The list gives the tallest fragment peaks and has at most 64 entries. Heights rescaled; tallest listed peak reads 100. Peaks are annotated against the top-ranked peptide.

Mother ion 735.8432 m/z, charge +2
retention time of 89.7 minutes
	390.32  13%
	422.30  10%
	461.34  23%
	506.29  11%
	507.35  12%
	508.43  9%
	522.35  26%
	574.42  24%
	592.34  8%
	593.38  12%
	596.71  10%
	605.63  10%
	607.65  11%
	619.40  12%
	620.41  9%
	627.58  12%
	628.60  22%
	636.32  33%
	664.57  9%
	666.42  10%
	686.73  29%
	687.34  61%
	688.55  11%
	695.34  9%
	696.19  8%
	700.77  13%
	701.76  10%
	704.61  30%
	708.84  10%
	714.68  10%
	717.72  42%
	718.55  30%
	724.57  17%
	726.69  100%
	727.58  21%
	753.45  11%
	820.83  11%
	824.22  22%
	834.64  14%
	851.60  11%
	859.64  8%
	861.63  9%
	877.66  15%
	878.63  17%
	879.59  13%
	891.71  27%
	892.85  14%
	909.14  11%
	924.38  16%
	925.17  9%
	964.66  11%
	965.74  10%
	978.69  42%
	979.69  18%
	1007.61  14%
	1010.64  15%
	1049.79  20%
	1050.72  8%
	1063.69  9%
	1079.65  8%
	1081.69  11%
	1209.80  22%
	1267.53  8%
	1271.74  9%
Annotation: [(390.32, "y4"), (422.30, "b3"), (461.34, "y5"), (574.42, "y6"), (605.63, "y12++"), (619.40, "b6-H2O"), (726.69, "precursor-H2O++"), (834.64, "y8"), (891.71, "y9"), (892.85, "y9 M+1"), (978.69, "y10"), (979.69, "y10 M+1"), (1010.64, "b9"), (1049.79, "y11"), (1050.72, "y11 M+1"), (1063.69, "b10-H2O"), (1081.69, "b10"), (1209.80, "y12")]
Candidate sequences: {"C[Propionamide]SC[Carbamidomethyl]ASGFLLAADGK": 0.75}
Neutral mass: 1469.672 Da

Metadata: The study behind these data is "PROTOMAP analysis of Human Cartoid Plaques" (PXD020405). The sample was prepared from Homo sapiens. The sample: material: carotid atherosclerotic plaque tissue; clinical group: carotid atherosclerosis; method: SDS-PAGE in-gel tryptic digest, label-free LC-MS/MS; fraction: gel band 2. Cleaved with trypsin. Fragmentation = CID. Expect fragment mass errors of up to 0.5 m/z.